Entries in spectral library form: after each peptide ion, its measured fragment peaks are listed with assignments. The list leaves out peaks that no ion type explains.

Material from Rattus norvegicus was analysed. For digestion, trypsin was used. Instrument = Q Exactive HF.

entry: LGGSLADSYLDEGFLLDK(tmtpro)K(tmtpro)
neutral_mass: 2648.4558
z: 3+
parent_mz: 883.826
mz: [136.076,171.113,173.128,201.123,202.082,228.134,287.171,297.156,305.214,315.166,410.240,451.320,614.314,846.398,998.649,1111.733,1224.817,1371.886,1428.907,1539.937,1557.949,1672.976,1786.060,1949.125]
intensity: [0.17,0.15,0.08,0.08,0.10,0.14,0.20,0.47,0.10,0.34,0.09,0.29,0.07,0.07,0.49,0.58,0.55,0.24,0.82,0.13,0.70,1.00,0.79,0.43]
label: ["imm(Y)","b2","internal-SL-CO","internal-SL","internal-GGS","b3","a4","b4-H2O","whole tag","b4","b5-H2O","y1","b7","b9-H2O","y3","y4","y5","y6","y7","y8-H2O","y8","y9","y10","y11"]
Match confidence: 0.99